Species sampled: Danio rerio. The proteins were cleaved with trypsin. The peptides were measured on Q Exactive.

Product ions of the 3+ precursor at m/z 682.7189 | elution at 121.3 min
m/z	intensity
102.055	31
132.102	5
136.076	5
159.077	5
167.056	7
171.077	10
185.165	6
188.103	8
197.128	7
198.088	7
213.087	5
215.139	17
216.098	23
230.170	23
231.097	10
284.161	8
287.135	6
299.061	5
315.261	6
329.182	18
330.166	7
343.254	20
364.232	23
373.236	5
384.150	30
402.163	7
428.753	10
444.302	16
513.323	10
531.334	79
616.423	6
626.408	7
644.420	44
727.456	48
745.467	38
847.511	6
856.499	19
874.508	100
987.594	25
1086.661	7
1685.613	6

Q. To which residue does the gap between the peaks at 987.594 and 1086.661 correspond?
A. For a gap of 99.067, the match is valine (V), with residue mass 99.068.

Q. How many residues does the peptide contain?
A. Its length is 17 residues.

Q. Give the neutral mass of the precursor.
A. M = (m/z − 1.00728) × 3 = 2045.135 Da.

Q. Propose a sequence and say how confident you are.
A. [TMT6plex]-ITSITELVDANTLVNTL, probability 99%

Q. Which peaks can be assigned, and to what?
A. 132.102 = y1; 343.254 = b1; 444.302 = b2; 531.334 = b3; 644.420 = b4; 745.467 = b5; 874.508 = b6; 987.594 = b7; 1086.661 = b8; 215.139 = y2-H2O; 329.182 = y3-H2O; 330.166 = y3-NH3; 513.323 = b3-H2O; 626.408 = b4-H2O; 727.456 = b5-H2O; 856.499 = b6-H2O; 315.261 = a1; 616.423 = a4; 188.103 = internal NT-CO; 198.088 = internal NT-H2O; 213.087 = internal TE-H2O; 216.098 = internal NT; 231.097 = internal TE; 287.135 = internal ANT; 402.163 = internal DANT; 102.055 = E immonium; 230.170 = tag ion

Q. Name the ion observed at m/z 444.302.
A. Ion b2 is the peak at m/z 444.302: the first 2 residues (IT), charge 1+.

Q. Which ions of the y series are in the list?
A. y1.

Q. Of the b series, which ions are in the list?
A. b1, b2, b3, b4, b5, b6, b7 and b8.

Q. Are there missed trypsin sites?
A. The peptide contains none.